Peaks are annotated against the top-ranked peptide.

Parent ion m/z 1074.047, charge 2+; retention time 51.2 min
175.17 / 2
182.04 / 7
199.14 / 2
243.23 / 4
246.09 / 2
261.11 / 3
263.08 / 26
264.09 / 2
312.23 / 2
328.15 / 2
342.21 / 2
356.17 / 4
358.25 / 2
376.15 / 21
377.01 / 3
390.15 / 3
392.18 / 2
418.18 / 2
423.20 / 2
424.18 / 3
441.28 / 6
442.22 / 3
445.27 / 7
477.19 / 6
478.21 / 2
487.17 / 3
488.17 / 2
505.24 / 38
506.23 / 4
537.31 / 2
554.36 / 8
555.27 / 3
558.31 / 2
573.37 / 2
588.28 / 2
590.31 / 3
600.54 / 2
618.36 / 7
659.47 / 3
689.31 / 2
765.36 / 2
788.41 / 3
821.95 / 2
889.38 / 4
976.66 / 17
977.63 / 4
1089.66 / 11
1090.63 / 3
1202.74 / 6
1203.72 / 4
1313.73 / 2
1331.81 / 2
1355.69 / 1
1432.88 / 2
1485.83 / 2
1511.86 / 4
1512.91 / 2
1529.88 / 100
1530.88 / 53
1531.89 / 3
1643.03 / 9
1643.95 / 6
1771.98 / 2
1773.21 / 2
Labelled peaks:
| m/z | ion |
|---|---|
| 175.17 | y1+ |
| 246.09 | b2-NH3+ |
| 263.08 | b2+ |
| 358.25 | b3-H2O+ |
| 376.15 | b3+ |
| 377.01 | b3+ iso1 |
| 445.27 | y4+ |
| 477.19 | a4+ |
| 487.17 | b4-H2O+ |
| 505.24 | b4+ |
| 506.23 | b4+ iso1 |
| 590.31 | a5+ |
| 618.36 | b5+ |
| 659.47 | y6+ |
| 976.66 | y9+ |
| 977.63 | y9+ iso1 |
| 1089.66 | y10+ |
| 1090.63 | y10+ iso1 |
| 1202.74 | y11+ |
| 1203.72 | y11+ iso1 |
| 1313.73 | y12-H2O+ |
| 1511.86 | y14-H2O+ |
| 1529.88 | y14+ |
| 1530.88 | y14+ iso1 |
| 1643.03 | y15+ |
| 1643.95 | y15+ iso1 |
Assignment: DM[Oxidation]LEIPTEIISTETLGNVR (0.99)
Molecular formula: C91H155N23O34S
Calculated mass: 2146.0828 Da
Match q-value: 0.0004
Source protein: Putative outer membrane protein (Ccel_1549, B8I275)
Position in protein: 578-596
Measured neutral mass: 2146.079 Da
Residues the ladder does not order: D1-M2, P6-E8, S11-E13, T14-L15, G16-V18

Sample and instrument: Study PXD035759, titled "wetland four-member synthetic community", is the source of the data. A four-species synthetic wetland community (cellulolytic fermenter, sulfate reducer, hydrogenotrophic and acetoclastic methanogens) was grown on cellulose for 7 days, with or without daily sulfate addition, to study cross-feeding and the response to sulfate intrusion. Conditions of this sample: organism: Ruminiclostridium cellulolyticum + Desulfovibrio vulgaris + Methanospirillum hungatei + Methanosaeta concilii; strain: H10 + Hildenborough + JF-1 + GP6; material: cells (quad-culture cell pellet); medium: modified VM medium with 10 g/L cellulose. Digestion was done with trypsin. MS instrument: LTQ Orbitrap Elite | fragmentation: HCD. Fragment masses are of low resolution, good to about 0.5 m/z.